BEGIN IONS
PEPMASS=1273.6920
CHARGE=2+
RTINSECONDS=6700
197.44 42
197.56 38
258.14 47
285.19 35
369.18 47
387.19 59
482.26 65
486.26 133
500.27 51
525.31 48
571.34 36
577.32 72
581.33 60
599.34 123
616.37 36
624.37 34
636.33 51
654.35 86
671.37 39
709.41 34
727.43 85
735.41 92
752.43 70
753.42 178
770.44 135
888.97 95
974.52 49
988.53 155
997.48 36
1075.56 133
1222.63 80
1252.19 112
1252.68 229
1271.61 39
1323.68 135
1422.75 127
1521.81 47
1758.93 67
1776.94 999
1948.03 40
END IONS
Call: VETGVLK[Carbamyl]PGTVVTFSPSNITTEVK
Posterior probability: 0.40
Also possible: another sequence or form (0.60)
Measured neutral mass: 2545.369 Da
Fragment assignments:
| m/z | ion |
|---|---|
| 1776.94 | y17 |
| 753.42 | b7-NH3 |
| 988.53 | y9 |
| 770.44 | b7 |
| 1323.68 | y12 |
| 486.26 | b5 |
| 1075.56 | y10 |
| 1422.75 | y13 |
| 599.34 | b6 |
| 888.97 | y17^2+ |
| 1222.63 | y11 |
| 577.32 | y5 |
| 752.43 | b7-H2O |
| 1758.93 | y17-H2O |
| 581.33 | b6-H2O |
| 387.19 | b4 |
| 974.52 | y18^2+ |
| 369.18 | b4-H2O |
| 258.14 | int(TGV) |
| 1521.81 | y14 |
| 1948.03 | y18 |
| 571.34 | a6 |
| 285.19 | int(LK[Carbamyl]) |

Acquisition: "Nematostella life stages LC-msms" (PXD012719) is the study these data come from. The biological source of the sample is Nematostella vectensis. The peptides come from proteins digested with trypsin. Peptides were fragmented with HCD and the spectra were recorded on Q Exactive.